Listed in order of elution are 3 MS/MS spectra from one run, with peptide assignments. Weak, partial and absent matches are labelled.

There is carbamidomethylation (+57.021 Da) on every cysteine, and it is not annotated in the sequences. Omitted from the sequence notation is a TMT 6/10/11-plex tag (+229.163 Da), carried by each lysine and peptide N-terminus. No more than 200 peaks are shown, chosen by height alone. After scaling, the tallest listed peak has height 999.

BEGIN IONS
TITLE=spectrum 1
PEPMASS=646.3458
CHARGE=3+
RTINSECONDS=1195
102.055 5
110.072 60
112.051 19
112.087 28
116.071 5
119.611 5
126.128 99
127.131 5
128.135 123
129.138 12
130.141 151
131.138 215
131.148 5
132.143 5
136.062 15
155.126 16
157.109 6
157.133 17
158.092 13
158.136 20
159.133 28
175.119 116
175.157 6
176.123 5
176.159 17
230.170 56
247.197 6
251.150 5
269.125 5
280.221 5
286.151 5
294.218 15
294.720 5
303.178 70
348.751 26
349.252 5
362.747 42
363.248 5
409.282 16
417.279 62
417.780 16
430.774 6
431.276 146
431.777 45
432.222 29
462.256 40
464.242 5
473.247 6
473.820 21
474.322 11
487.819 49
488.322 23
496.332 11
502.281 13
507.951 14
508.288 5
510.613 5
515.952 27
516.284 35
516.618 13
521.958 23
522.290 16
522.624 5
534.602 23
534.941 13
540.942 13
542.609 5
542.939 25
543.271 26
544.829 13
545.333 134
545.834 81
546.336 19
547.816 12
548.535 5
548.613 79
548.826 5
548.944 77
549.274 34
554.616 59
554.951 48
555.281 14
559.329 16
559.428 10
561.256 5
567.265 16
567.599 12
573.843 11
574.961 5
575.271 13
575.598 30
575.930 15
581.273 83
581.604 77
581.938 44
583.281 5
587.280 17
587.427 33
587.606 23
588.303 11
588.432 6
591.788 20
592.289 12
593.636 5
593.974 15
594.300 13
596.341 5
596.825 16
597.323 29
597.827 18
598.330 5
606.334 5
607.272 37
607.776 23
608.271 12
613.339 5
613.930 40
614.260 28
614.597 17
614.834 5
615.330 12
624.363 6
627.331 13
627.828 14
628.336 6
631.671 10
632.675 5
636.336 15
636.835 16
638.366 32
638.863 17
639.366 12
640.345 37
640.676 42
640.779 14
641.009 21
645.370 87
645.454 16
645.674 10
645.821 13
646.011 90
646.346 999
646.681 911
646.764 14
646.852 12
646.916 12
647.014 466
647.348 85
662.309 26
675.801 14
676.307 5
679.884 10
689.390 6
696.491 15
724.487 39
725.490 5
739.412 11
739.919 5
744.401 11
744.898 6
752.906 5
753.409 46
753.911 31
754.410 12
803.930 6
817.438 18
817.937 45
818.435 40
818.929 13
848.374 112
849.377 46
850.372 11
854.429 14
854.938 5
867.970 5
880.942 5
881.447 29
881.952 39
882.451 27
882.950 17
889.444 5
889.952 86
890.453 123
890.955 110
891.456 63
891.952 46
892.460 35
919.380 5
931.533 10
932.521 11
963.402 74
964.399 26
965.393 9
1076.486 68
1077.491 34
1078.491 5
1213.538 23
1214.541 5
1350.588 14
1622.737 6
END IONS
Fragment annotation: none
ID: no confident match

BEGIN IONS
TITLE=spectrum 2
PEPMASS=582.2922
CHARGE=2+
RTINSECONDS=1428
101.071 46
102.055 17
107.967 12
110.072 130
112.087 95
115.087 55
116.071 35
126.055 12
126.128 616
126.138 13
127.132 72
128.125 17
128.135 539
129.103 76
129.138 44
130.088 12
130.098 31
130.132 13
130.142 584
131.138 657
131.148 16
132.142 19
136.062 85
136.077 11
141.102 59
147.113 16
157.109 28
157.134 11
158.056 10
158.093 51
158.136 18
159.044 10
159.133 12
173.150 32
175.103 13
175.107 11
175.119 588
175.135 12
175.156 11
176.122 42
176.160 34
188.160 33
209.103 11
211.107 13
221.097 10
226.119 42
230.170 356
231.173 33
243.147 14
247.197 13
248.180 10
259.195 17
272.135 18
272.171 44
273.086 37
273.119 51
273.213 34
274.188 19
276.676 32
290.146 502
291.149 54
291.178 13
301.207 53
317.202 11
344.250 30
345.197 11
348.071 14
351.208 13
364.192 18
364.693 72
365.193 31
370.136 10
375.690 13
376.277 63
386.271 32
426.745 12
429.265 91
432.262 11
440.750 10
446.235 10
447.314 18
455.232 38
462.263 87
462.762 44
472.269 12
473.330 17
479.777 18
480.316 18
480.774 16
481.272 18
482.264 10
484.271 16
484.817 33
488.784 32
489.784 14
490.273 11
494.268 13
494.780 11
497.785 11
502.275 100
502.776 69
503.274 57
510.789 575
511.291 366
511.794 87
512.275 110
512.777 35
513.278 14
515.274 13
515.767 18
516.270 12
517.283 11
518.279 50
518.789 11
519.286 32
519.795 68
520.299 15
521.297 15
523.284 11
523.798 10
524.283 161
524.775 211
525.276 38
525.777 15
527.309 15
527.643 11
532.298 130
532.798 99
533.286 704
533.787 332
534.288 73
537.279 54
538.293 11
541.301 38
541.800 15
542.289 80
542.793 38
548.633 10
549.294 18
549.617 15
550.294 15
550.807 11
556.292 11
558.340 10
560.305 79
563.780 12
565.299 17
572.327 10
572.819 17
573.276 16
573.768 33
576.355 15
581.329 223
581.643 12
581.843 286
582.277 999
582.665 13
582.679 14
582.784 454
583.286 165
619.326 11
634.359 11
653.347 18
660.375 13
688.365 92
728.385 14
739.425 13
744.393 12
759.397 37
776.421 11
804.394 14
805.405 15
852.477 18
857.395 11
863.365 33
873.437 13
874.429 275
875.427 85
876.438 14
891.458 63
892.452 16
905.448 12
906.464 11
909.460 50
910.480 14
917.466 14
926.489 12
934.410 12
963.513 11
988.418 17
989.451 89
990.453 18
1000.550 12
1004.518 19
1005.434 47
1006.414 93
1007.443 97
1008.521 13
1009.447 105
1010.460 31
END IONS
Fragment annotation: y(1) = 175.119, y(2) = 290.146, y(7) = 863.365, b(1) = 301.207, b(2) = 429.265, b(3) = 560.305, b(4) = 688.365, b(5) = 759.397, b(6) = 874.429, b(7) = 989.451, y(1)-H2O = 157.109, y(1)-NH3 = 158.093, y(2)-H2O = 272.135, y(2)-NH3 = 273.119, b(3)-H2O = 542.289, b(6)-NH3 = 857.395, a(1) = 273.213, parent-H2O(2+) = 573.276, parent-NH3(2+) = 573.768, immonium Q = 101.071, immonium R-NH3 = 112.087, intact tag = 230.170, reporter ion = 126.128, reporter ion = 127.132, reporter ion = 128.125, reporter ion = 128.135, reporter ion = 129.138, reporter ion = 130.132, reporter ion = 130.142, reporter ion = 131.138, reporter ion = 131.148, reporter ion 13C = 132.142, y(1) 13C = 176.122, intact tag 13C = 231.173, y(2) 13C = 291.149, b(6) 13C = 875.427, b(6) 13C2 = 876.438, b(7) 13C = 990.453
ID: AQMQADDR - more likely than not, 80% / none of these - less likely, 20%

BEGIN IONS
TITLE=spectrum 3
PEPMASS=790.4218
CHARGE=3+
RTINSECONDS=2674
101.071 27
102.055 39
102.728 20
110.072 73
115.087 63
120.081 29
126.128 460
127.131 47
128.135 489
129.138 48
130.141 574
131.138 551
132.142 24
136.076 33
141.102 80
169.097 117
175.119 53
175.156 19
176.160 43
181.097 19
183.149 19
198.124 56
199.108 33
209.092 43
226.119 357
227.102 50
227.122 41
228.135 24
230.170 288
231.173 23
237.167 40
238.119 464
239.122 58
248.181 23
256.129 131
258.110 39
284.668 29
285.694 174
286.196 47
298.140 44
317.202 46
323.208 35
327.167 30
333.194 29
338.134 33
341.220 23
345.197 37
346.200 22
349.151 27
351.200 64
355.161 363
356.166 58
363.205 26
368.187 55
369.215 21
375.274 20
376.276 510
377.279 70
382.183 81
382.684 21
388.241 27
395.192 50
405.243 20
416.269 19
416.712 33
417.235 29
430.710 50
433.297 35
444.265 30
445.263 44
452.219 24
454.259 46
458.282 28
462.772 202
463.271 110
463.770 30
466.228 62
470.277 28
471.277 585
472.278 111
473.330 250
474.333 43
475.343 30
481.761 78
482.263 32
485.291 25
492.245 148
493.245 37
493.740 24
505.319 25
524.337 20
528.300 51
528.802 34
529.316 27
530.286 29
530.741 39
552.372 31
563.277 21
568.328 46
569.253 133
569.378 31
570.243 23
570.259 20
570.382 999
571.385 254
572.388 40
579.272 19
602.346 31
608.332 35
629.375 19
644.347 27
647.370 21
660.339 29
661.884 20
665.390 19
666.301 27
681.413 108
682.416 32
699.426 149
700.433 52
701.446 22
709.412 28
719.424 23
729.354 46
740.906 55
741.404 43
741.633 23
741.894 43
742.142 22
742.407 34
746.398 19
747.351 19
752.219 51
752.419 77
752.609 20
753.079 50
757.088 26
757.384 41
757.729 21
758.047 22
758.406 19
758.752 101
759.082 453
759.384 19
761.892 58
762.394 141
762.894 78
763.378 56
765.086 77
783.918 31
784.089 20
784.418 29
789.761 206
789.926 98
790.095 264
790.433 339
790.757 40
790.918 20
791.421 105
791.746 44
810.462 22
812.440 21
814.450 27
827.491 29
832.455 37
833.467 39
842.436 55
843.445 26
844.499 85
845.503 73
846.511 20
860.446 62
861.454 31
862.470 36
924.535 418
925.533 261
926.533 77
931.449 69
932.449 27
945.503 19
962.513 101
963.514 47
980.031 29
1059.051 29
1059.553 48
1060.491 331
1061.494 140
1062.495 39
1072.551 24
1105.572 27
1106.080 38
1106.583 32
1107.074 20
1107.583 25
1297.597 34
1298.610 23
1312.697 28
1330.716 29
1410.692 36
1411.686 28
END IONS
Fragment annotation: none
ID: no confident match

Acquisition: The sample comes from Mus musculus. Recorded for this sample: material: liver; extract: phosphopeptides (IMAC enrichment). Enzyme used for proteolysis: trypsin. The mass spectrometer used was Q Exactive Plus, with HCD as the fragmentation method.